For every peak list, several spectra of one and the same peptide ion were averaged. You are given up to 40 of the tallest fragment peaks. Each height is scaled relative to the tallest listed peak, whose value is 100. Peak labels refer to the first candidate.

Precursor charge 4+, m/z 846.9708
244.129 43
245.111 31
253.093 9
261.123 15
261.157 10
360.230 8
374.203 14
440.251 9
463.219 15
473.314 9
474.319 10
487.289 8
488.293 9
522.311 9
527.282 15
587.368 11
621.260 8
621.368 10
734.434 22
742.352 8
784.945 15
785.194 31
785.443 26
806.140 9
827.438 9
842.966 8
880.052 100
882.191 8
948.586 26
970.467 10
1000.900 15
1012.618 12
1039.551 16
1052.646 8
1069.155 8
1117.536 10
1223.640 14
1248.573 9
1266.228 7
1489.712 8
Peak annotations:
742.352 → b6
784.945 → y27^4
785.194 → y27^4 isotope
785.443 → y27^4 2nd isotope
880.052 → y16^2
948.586 → y17^2
970.467 → b8
1012.618 → y18^2
1052.646 → y10
1069.155 → y19^2
1117.536 → b9
1248.573 → b10
1489.712 → b12
What it could be: {"FTHDQLIDFMLQHPILINRPIVVTPLGTR": "fairly high"}
Monoisotopic mass: 3383.8540 Da; Matched intensity: 44%; Cleavages seen: 9 of 28; Order not shown by the fragments: F1-T2, H3-L6, I7-D8, P14-R19, P20-R29

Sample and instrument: The sample comes from Escherichia coli. For these spectra the fragmentation method was HCD.